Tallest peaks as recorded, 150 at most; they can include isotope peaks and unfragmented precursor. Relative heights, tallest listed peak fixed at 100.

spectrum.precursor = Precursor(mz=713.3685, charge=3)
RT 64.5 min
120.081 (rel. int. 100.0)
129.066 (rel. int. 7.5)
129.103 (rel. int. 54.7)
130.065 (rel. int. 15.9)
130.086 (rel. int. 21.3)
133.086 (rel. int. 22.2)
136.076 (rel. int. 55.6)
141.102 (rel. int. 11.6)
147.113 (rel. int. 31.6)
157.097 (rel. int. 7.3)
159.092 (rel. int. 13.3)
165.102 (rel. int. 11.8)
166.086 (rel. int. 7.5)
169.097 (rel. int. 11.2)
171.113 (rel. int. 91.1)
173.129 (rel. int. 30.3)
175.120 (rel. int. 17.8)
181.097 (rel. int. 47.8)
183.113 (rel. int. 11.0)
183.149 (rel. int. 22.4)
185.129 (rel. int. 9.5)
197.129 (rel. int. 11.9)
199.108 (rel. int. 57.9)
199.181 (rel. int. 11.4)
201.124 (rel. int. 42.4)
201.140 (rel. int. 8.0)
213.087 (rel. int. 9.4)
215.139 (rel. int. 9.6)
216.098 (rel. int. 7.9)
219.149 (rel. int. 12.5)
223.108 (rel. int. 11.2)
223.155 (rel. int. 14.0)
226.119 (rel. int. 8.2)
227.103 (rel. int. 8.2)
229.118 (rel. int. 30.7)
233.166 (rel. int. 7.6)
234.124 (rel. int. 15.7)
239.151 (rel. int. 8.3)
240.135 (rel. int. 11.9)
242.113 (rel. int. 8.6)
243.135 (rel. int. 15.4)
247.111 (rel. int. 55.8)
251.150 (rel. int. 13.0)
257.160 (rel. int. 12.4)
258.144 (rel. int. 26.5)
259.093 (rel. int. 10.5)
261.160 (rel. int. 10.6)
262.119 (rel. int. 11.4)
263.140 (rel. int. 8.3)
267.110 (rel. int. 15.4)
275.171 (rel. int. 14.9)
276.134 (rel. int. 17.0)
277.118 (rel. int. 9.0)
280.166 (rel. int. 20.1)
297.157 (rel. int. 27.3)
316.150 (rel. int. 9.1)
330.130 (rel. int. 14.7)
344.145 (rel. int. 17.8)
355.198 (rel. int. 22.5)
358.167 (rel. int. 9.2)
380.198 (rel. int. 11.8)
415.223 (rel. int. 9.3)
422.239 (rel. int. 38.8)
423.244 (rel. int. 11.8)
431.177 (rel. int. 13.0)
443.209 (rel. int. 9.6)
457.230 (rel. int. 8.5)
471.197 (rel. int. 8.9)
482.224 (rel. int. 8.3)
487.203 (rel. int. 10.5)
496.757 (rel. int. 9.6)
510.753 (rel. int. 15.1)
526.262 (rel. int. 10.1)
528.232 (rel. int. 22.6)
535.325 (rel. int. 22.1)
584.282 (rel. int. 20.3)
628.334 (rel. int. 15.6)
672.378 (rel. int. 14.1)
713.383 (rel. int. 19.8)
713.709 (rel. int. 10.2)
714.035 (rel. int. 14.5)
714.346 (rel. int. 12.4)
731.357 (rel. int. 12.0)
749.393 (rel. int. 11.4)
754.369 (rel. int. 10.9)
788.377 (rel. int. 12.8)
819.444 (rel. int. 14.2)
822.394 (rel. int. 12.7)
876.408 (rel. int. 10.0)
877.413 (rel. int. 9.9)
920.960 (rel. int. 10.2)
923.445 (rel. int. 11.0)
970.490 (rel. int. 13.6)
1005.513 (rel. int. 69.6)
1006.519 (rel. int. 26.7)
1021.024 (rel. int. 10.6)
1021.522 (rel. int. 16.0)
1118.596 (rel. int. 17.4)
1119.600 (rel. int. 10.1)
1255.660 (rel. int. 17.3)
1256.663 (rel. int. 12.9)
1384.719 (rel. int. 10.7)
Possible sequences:
- PTVDDILEHIGEFHLFQK	very strong
Mods: none
Calculated monoisotopic mass: 2137.0844 Da
Precursor error: -0.3 ppm
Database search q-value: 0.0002
Protein match: Solute carrier family 22 member 2 (Slc22a2, O70577)
Measured neutral mass: 2137.084 Da
Order taken from the database: G11-E12
Peak identities: 120.08 -> Imm-F, 129.10 -> y1-18, 130.09 -> y1-17, 147.11 -> y1, 171.11 -> a2, 173.13 -> internal-TV-28, 181.10 -> b2-18, 183.11 -> internal-TV-18, 199.11 -> b2, 201.12 -> internal-TV, 215.14 -> internal-LE-28, 223.16 -> internal-HI-28, 229.12 -> internal-DI, 233.17 -> internal-LF-28, 243.14 -> internal-LE, 251.15 -> internal-HI, 257.16 -> y2-18, 258.14 -> y2-17, 261.16 -> internal-LF, 267.11 -> internal-EH, 275.17 -> y2, 276.13 -> internal-FQ, 277.12 -> internal-EF, 280.17 -> b3-18, 316.15 -> internal-TVD, 330.13 -> internal-VDD, 344.15 -> internal-DDI, 422.24 -> y3, 423.24 -> y3 M+1, 431.18 -> internal-TVDD, 457.23 -> internal-DDIL, 471.20 -> internal-GEFH, 510.75 -> b9(2+), 528.23 -> b5, 535.33 -> y4, 628.33 -> y10(2+), 672.38 -> y5, 749.39 -> y12(2+), 819.44 -> y6, 920.96 -> y15(2+), 970.49 -> y16(2+), 1005.51 -> y8, 1006.52 -> y8 M+1, 1021.02 -> y17(2+), 1021.52 -> y17(2+) M+1, 1118.60 -> y9, 1119.60 -> y9 M+1, 1255.66 -> y10, 1256.66 -> y10 M+1, 1384.72 -> y11

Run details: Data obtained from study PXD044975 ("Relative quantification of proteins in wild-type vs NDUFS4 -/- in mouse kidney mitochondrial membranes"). Organism of origin: Mus musculus. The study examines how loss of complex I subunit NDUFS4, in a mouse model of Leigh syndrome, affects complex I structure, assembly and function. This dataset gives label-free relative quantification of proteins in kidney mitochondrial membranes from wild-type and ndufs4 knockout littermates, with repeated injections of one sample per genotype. Sample conditions: material: kidney mitochondrial membranes; genotype: wild type; health: healthy; time: age 4-5 weeks. Enzyme: trypsin. Fragmentation by HCD; spectra measured on Q Exactive HF.